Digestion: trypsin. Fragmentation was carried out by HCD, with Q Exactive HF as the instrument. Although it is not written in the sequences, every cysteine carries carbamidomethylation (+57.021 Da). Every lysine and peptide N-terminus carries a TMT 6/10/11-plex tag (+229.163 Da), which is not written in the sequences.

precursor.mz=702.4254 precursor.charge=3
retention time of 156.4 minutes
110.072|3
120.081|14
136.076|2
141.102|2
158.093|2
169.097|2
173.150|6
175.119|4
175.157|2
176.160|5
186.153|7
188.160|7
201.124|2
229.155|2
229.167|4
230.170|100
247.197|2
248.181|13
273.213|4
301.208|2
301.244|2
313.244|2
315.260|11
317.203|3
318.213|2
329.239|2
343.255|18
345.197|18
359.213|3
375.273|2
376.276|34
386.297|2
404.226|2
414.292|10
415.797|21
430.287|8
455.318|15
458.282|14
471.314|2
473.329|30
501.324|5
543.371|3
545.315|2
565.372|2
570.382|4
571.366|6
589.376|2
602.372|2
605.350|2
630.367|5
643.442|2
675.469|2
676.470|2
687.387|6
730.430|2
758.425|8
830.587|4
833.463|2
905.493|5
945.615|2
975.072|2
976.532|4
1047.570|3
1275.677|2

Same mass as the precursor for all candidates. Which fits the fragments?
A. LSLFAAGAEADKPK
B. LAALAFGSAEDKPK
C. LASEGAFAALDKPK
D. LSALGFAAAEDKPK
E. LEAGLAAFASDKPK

Answer: C
Tally of matched b and y ions: 9 for A, 8 for B, 16 for C, 9 for D and 7 for E.

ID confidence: confident
Peaks accounted for: {"cleaved tag": 230.170, "y1": 376.276, "y2": 473.329, "y3^2": 415.797, "b1": 343.255, "y2-18": 455.318, "F immonium": 120.081, "a1": 315.260, "b2": 414.292, "b6": 758.425, "b5": 687.387, "b4": 630.367, "b7": 905.493, "b3": 501.324, "b8": 976.532, "y3": 830.587, "b9": 1047.570, "a2": 386.297, "a4": 602.372, "a6": 730.430, "y4": 945.615, "b11": 1275.677, "y6^2": 565.372}